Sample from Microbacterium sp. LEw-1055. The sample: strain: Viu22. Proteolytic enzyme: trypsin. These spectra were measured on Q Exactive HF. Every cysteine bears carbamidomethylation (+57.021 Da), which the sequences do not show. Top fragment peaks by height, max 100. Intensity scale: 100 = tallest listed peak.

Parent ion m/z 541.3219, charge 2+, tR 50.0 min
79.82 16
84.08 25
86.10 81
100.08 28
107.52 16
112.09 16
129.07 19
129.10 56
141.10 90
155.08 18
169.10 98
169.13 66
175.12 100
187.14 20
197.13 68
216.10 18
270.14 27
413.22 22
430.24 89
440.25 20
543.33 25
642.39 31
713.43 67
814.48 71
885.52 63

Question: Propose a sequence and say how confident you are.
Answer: VPATAVLPGTR [0.99]

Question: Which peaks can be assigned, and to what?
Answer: 86.10: imm. L/I, 112.09: imm. R-17, 141.10: int. PA-28, 155.08: int. PG, 169.10: int. PA, 169.13: a2, 175.12: y1, 197.13: b2, 270.14: int. PAT, 413.22: y4-17, 430.24: y4, 440.25: b5, 543.33: y5, 642.39: y6, 713.43: y7, 814.48: y8, 885.52: y9

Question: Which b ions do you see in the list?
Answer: b2 and b5.